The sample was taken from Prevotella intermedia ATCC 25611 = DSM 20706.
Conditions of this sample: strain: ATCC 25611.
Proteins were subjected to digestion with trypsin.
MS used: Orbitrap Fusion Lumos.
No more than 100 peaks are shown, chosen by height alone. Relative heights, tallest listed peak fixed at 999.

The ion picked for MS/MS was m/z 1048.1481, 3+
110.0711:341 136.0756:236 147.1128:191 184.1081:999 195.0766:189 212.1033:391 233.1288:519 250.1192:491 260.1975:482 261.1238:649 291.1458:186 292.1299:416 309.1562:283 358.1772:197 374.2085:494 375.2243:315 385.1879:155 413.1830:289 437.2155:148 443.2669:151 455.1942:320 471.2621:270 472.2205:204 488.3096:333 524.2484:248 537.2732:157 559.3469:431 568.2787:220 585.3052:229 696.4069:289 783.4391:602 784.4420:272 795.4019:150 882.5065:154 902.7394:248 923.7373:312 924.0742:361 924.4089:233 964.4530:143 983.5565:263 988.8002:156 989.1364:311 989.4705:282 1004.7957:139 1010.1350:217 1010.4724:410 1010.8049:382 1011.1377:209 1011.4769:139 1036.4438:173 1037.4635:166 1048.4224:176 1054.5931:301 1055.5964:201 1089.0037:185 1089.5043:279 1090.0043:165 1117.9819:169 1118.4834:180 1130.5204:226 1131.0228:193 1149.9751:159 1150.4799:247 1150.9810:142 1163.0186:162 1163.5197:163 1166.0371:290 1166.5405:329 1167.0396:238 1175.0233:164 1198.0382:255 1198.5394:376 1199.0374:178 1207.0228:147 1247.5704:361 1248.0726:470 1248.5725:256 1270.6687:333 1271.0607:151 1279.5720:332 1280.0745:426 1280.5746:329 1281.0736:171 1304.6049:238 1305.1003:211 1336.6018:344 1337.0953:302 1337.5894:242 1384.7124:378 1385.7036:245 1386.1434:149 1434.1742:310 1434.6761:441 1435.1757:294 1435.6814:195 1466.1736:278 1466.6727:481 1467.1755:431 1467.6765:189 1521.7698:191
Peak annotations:
immonium H 110.0711
immonium Y 136.0756
y1+ 147.1128
a2+ 184.1081
b2-NH3+ 195.0766
b2+ 212.1033
PY-CO internal 233.1288
y2+ 260.1975
PY internal 261.1238
b3-H2O+ 291.1458
b3-NH3+ 292.1299
b3+ 309.1562
PPY internal 358.1772
PYL internal 374.2085
y3+ 375.2243
HALD internal 437.2155
b4-NH3+ 455.1942
PPYL internal 471.2621
b4+ 472.2205
y4+ 488.3096
PYLY internal 537.2732
y5+ 559.3469
b5-NH3+ 568.2787
b5+ 585.3052
y6+ 696.4069
y7+ 783.4391
y7+ isotope 784.4420
y8+ 882.5065
y9+ 983.5565
b9-CH4SO+ 989.4705
y26+++ 1010.1350
y26+++ isotope 1010.4724
y26+++ 2nd isotope 1010.8049
y26+++ 3rd isotope 1011.1377
b9-NH3+ 1036.4438
y10+ 1054.5931
y10+ isotope 1055.5964
y19++ 1089.0037
y19++ isotope 1089.5043
y19++ 2nd isotope 1090.0043
y21-CH4SO++ 1166.0371
y21-CH4SO++ isotope 1166.5405
y21-CH4SO++ 2nd isotope 1167.0396
y21++ 1198.0382
y21++ isotope 1198.5394
y21++ 2nd isotope 1199.0374
y22-CH4SO++ 1247.5704
y22-CH4SO++ isotope 1248.0726
y22-CH4SO++ 2nd isotope 1248.5725
y12+ 1270.6687
y22-NH3++ 1271.0607
y22++ 1279.5720
y22++ isotope 1280.0745
y22++ 2nd isotope 1280.5746
y22++ 3rd isotope 1281.0736
y13+ 1384.7124
y25-CH4SO++ 1434.1742
y25-CH4SO++ isotope 1434.6761
y25-CH4SO++ 2nd isotope 1435.1757
y25-CH4SO++ 3rd isotope 1435.6814
y25++ 1466.1736
y25++ isotope 1466.6727
y25++ 2nd isotope 1467.1755
y25++ 3rd isotope 1467.6765
y14+ 1521.7698
Proposed sequence: NPPYLYAM(ox)SYNQM(diox)HNSEATVSHALDIK (probable)
Modifications: oxidation on M8 and dioxidation on M13; Molecular formula: C136H204N36O46S2; Calculated monoisotopic mass: 3141.4172 Da; Share of listed intensity explained: 73%; Backbone bonds with an ion: 20 of 26; Order not fixed by the main ion series: A7-M8, S9-M13, S16-E17